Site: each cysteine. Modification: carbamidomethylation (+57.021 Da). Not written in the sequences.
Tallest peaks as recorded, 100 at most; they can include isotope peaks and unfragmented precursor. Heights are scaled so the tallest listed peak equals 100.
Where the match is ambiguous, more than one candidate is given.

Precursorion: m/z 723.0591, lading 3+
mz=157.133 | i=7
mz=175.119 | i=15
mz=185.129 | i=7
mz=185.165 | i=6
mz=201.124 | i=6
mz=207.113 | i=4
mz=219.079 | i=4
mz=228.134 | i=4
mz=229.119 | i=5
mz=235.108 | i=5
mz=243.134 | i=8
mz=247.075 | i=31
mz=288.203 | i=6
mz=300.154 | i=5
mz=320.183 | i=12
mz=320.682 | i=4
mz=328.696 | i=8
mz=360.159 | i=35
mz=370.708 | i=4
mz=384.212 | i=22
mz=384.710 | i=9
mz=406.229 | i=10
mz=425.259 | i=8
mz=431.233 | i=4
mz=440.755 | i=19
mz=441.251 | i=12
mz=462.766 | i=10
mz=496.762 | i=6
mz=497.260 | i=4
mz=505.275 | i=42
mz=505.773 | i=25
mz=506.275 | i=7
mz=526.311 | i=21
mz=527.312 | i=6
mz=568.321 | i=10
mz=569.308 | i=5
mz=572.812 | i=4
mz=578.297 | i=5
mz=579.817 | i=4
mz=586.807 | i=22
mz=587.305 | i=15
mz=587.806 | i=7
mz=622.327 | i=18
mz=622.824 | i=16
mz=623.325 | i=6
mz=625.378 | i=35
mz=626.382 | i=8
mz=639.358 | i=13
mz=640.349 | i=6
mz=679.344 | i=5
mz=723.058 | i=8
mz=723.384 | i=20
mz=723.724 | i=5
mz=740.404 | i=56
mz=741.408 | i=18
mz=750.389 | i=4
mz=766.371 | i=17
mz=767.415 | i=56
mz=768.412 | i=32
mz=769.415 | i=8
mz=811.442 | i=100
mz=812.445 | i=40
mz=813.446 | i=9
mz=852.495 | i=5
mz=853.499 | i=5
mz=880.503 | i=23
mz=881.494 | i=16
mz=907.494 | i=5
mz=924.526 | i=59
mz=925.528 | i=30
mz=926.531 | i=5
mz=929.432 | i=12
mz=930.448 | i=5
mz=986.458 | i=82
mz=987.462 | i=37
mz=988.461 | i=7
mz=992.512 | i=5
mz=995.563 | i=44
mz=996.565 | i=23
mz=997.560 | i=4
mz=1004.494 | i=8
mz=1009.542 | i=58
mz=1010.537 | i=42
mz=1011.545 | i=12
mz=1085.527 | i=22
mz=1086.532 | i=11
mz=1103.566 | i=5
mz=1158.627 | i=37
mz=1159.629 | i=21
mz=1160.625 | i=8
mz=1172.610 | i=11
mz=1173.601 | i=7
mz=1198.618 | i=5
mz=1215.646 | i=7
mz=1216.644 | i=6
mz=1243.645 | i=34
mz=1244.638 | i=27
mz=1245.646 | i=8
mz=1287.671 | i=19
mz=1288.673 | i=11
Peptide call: RPLSNAQIEYAIADVTHLR
Chance of being right: 0.99
Modified residues: none; Molecular formula: C95H155N29O29; Calculated monoisotopic mass: 2166.1546 Da; Backbone bonds with an ion: 14 of 18; Stretches of unproven order: R1-N5
Explained peaks: 175.119 y1; 288.203 y2; 425.259 y3; 526.311 y4; 625.378 y5; 740.404 y6; 370.708 y6++; 811.442 y7; 406.229 y7++; 924.526 y8; 462.766 y8++; 995.563 y9; 1158.627 y10; 579.817 y10++; 1287.671 y11; 568.321 b5; 639.358 b6; 320.183 b6++; 767.415 b7; 384.212 b7++; 880.503 b8; 440.755 b8++; 1009.542 b9; 505.275 b9++; 1172.610 b10; 586.807 b10++; 1243.645 b11; 622.327 b11++; 907.494 y8-NH3; 750.389 b7-NH3; 992.512 b9-NH3; 496.762 b9-NH3++; 578.297 b10-NH3++; 1215.646 a11; 723.058 p+++; 157.133 AI-CO internal; 185.129 AI internal; 201.124 LS internal; 207.113 YA-CO internal; 235.108 YA internal; 243.134 IE internal; 300.154 IAD internal; 320.682 b6++ isotope; 384.710 b7++ isotope; 497.260 b9-NH3++ isotope; 505.773 b9++ isotope; 506.275 b9++ 2nd isotope; 527.312 y4 isotope; 587.305 b10++ isotope; 587.806 b10++ 2nd isotope; 622.824 b11++ isotope; 623.325 b11++ 2nd isotope; 626.382 y5 isotope; 741.408 y6 isotope; 768.412 b7 isotope; 769.415 b7 2nd isotope; 812.445 y7 isotope; 813.446 y7 2nd isotope; 925.528 y8 isotope; 926.531 y8 2nd isotope; 996.565 y9 isotope; 997.560 y9 2nd isotope; 1010.537 b9 isotope; 1011.545 b9 2nd isotope; 1159.629 y10 isotope; 1160.625 y10 2nd isotope; 1216.644 a11 isotope; 1244.638 b11 isotope; 1245.646 b11 2nd isotope; 1288.673 y11 isotope
Likely also present: MDLVGYSEEVFR/2 at m/z 722.84, with 247.075 b2; 360.159 b3; 679.344 y5; 766.371 y6; 929.432 y7; 986.458 y8; 1085.527 y9; 1198.618 y10

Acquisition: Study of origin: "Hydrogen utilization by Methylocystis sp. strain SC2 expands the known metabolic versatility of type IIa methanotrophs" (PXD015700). Taxon: Methylocystis hydrogenophila. Experimental condition: strain: SC2; material: cells. Protein digestion was performed with trypsin. Measured on Q Exactive.